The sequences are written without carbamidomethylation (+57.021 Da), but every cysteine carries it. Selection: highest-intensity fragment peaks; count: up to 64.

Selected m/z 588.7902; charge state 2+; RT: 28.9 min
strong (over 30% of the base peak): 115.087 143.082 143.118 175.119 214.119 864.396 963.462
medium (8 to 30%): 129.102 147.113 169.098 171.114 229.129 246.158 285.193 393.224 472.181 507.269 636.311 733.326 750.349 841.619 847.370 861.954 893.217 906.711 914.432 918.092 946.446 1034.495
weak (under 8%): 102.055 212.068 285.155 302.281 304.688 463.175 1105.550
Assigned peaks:
ion	m/z
y1	175.119
y2	246.158
y3	393.224
y4	507.269
y5	636.311
y6	750.349
y7	864.396
y8	963.462
y9	1034.495
y10	1105.550
b2	143.082
b3	214.119
y2-17	229.129
y6-17	733.326
y7-17	847.370
y8-17	946.446
a2	115.087
int. AV-28	143.118
int. AV	171.114
int. AVN	285.155
int. NNEN	472.181
immonium E	102.055
Proposed peptide: AAAVNNENFAR (0.99)
Modified residues: none
Molecular formula: C49H77N17O17
Intensity explained: 81%
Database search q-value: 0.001
Precursor neutral mass: 1175.566 Da
Order not shown by the fragments: none

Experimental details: Source species: Arabidopsis thaliana. The sample: material: flowers; genotype: ILP1-GFP transgenic; treatment: pull-down with ILP1-GFP bait; extract: GFP-Trap immunoprecipitate. Cleavage enzyme: trypsin. MS/MS on LTQ Orbitrap Elite, fragmentation by HCD.